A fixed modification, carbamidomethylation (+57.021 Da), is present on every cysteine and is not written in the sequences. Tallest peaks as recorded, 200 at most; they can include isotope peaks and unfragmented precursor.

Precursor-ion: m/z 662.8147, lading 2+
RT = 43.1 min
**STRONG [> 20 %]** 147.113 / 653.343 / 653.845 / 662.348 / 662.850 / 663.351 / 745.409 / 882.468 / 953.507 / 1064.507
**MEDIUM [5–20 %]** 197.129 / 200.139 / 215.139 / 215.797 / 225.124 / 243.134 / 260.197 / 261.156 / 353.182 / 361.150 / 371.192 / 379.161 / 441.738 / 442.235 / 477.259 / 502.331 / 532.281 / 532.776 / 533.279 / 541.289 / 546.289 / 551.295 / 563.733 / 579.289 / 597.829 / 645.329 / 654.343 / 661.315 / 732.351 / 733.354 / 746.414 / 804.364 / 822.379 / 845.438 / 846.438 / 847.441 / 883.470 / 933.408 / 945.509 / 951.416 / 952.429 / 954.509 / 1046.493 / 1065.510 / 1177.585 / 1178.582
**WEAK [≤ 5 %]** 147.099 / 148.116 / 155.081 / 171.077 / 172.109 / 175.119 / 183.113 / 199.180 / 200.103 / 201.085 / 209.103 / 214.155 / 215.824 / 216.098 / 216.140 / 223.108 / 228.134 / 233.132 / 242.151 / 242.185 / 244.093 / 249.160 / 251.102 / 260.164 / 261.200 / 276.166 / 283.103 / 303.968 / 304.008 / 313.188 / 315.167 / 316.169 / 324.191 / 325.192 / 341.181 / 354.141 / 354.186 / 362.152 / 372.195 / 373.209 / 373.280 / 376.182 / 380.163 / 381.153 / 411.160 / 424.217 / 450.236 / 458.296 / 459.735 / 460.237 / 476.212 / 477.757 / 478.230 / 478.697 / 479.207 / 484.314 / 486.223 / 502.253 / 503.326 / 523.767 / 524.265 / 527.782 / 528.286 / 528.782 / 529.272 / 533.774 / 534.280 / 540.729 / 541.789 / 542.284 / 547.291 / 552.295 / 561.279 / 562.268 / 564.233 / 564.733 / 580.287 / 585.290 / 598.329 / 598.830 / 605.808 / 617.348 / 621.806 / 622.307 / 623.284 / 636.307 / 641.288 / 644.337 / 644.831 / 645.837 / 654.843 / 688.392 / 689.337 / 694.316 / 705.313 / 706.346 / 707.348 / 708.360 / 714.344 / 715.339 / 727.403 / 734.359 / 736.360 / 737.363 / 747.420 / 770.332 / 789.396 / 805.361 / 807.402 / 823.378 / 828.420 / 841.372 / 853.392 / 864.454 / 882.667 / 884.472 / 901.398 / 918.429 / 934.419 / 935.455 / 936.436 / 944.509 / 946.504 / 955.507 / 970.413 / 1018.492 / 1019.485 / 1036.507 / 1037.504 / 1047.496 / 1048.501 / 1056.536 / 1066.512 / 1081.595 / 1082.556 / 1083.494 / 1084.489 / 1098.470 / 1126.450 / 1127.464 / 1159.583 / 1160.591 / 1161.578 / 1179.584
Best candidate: QLTEM(ox)GFPETR (strong, 90%)
Molecular formula: C56H89N15O20S
Error: +1.5 ppm
Cleavages seen: 6 of 10
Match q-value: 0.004
Protein match: UBA domain containing 1 (UBAC1, A0AAA9S2J4)
Peaks accounted for: 175.119 = y1 +R, 276.166 = y2 +T, 502.253 = y4 +PE, 706.346 = y6 +GF, 853.392 = y7 +M(ox), 1083.494 = y9 +TE, 242.151 = b2 +QL, 689.337 = y6-17, 918.429 = y8-64, 1019.485 = y9-64, 225.124 = b2-17, 325.192 = b3-18, 214.155 = a2, 1084.489 = y9 isotope

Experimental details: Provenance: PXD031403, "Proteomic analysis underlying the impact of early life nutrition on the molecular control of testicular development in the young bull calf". Material from Bos taurus was analysed. Sample details: material: testes parenchyma. Proteins were proteolysed with trypsin. MS instrument: Q Exactive | fragmentation: HCD.